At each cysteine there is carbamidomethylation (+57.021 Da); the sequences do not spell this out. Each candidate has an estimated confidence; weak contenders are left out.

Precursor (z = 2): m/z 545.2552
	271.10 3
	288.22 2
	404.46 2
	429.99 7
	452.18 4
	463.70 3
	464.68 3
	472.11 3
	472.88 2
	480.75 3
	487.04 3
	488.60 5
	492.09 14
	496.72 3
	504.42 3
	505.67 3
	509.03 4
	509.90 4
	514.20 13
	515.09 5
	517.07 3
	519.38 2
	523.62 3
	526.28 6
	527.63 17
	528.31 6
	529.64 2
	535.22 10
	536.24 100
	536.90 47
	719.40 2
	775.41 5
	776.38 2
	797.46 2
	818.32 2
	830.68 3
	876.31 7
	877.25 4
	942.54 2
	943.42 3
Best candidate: VNTGYM[Oxidation]FNK
Certainty: 95%
Modifications: oxidation on M6
Precursor error: -0.2 ppm
Explained intensity: 41%
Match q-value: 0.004
Protein's organism: Serendipita vermifera
Precursor neutral mass: 1088.496 Da
Peak assignments: y6 (775.41), y7 (876.31), b5 (535.22), b8 (943.42), p-H2O 2+ (536.24), y6 13C (776.38), y7 13C (877.25)

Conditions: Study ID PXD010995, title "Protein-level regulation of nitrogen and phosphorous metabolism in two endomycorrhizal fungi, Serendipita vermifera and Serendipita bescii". The sample was taken from Serendipita vermifera MAFF 305830. Recorded for this sample: method: 2D LC-MS/MS, LTQ Orbitrap. The peptides result from digestion with trypsin. Fragments were measured at unit resolution, so match them within 0.5 m/z.